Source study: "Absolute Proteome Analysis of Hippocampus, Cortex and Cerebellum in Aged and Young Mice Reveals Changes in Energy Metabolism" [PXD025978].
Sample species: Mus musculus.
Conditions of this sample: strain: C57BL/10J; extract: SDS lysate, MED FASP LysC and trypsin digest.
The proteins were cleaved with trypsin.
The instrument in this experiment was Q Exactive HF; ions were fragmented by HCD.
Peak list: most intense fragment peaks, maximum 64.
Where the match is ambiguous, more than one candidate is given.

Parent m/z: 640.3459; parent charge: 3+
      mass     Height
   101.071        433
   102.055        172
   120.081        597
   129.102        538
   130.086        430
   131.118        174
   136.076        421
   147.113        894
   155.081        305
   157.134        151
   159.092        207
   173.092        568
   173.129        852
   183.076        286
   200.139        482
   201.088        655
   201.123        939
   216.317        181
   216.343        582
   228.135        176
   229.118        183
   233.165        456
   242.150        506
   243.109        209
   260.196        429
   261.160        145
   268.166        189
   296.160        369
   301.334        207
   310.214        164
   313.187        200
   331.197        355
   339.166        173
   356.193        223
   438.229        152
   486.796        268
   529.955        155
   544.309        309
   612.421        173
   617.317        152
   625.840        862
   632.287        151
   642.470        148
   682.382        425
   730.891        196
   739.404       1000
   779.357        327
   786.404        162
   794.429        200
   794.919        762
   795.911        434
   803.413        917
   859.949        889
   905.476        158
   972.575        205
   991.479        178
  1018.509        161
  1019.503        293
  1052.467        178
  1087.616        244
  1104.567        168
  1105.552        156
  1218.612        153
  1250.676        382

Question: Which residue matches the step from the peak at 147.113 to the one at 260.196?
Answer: Observed difference: 113.083. Matching residue: leucine or isoleucine (L/I). Residue mass: 113.084.

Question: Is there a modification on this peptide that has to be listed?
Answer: No reportable modification.

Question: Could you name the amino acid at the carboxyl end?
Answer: The residue is lysine (K).

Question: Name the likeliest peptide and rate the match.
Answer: EALQNIYDQSDRLLIK
Reliability: secure, 99%
Alternatives: none found

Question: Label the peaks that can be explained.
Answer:
147.113,y_1
260.196,y_2
642.470,y_5
972.575,y_8
486.796,y_8++
1087.616,y_9
544.309,y_9++
1250.676,y_10
625.840,y_10++
682.382,y_11++
739.404,y_12++
201.088,b_2
129.102,y_1-H2O
130.086,y_1-NH3
730.891,y_12-NH3++
794.429,y_13-H2O++
794.919,y_13-NH3++
183.076,b_2-H2O
296.160,b_3-H2O
102.055,a_1
173.092,a_2
200.139,internal NI-CO
228.135,internal NI
242.150,internal LQ
243.109,internal QN
313.187,internal ALQ
356.193,internal LQN
101.071,immonium Q
136.076,immonium Y